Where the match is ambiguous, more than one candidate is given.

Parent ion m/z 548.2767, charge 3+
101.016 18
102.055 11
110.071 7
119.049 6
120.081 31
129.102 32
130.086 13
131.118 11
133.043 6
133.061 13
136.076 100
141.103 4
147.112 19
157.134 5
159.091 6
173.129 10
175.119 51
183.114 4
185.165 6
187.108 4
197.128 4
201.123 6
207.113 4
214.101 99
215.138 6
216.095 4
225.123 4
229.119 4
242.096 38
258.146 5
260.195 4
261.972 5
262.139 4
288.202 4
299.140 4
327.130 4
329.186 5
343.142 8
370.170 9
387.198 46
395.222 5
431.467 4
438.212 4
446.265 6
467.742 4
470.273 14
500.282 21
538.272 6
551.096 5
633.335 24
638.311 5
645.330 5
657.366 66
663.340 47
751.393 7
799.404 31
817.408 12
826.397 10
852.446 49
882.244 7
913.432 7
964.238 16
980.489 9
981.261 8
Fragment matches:
175.119: y1 +R
387.198: y3 +PD
500.282: y4 +L
663.340: y5 +Y
826.397: y6 +Y
913.432: y7 +S
470.273: b4
633.335: b5 +Y
817.408: b7 +PS
980.489: b8 +Y
370.170: y3-NH3
645.330: y5-H2O
799.404: b7-H2O
102.055: E immonium
136.076: Y immonium
Peptide: LRAEYPSYYLPDR
Estimated probability: 99%
Chemical formula: C76H111N19O22 | Calculated monoisotopic mass: 1641.8151 Da | Precursor error: -4.2 ppm | Bonds covered: 8 of 12 | Organism: Drosophila melanogaster | Stretches of unproven order: L1-E4, P11-D12

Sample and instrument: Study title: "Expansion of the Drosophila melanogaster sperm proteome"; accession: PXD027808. Species: Drosophila melanogaster. Experimental condition: strain: w1118; material: sperm from seminal vesicles; time: 7 days old; medium: cornmeal medium. The digesting enzyme was trypsin. Instrument = Q Exactive.